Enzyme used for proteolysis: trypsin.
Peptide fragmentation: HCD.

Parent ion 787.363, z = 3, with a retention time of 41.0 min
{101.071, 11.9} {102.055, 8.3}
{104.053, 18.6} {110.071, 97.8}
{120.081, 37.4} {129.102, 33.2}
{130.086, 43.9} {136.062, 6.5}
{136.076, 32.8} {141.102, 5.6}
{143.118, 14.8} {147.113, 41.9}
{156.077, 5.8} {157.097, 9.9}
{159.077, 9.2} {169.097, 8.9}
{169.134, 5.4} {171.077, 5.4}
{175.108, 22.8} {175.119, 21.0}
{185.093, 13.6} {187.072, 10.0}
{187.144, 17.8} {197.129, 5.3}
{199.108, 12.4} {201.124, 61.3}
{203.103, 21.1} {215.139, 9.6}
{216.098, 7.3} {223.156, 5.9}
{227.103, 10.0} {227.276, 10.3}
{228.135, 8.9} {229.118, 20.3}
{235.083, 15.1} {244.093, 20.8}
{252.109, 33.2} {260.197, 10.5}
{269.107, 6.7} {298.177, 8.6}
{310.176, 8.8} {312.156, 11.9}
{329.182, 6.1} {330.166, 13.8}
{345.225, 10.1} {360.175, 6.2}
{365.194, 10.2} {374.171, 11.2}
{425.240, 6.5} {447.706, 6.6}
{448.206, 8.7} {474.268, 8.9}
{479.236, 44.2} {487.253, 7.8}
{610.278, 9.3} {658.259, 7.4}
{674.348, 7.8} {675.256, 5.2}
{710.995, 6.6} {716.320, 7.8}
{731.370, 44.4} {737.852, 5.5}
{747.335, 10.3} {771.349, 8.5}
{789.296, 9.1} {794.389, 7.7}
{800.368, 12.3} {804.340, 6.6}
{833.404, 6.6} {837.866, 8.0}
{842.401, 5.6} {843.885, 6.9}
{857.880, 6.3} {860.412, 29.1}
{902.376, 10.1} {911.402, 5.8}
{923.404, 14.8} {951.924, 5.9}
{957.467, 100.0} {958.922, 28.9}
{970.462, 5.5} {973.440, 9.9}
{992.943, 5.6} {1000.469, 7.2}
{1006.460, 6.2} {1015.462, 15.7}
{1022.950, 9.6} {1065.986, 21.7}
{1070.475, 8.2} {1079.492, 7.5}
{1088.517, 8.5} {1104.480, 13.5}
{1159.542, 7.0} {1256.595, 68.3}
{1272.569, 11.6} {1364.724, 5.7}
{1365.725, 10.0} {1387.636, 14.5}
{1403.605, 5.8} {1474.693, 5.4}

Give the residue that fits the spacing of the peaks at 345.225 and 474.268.
The two peaks differ by 129.043; this matches glutamate (E), residue mass 129.043.

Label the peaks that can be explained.
imm. E: 102.06
imm. M: 104.05
imm. H: 110.07
imm. Y: 136.08
int. PA-28: 141.10
int. EG-28: 159.08
int. PA: 169.10
a2: 175.11
y1: 175.12
b2-18: 185.09
int. EG: 187.07
int. TL-28: 187.14
int. TL-18: 197.13
int. PE-28: 199.11
b2: 203.10
int. TL: 215.14
int. NE-28: 216.10
int. PE: 227.10
int. LN: 228.14
int. NE: 244.09
int. HM: 269.11
b3-18: 298.18
int. TLN: 329.18
y3: 345.23
y4: 474.27
y9^2: 479.24
y6: 674.35
y7: 731.37
y8-18: 842.40
y8: 860.41
y9: 957.47
b8: 973.44
y18^2: 1022.95
y19^2: 1079.49
b9: 1104.48
y11: 1159.54
y12: 1256.60
b11: 1272.57
y13: 1387.64
b12: 1403.61

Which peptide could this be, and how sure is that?
  TTLNENYHMPAMPEGAEEGIR | firm, 99%

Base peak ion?
The peak at m/z 957.467 is y9: the last 9 residues (PEGAEEGIR), charge 1+.

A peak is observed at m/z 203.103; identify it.
The peak at m/z 203.103 is b2: the first 2 residues (TT), charge 1+.

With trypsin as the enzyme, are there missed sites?
Zero missed sites.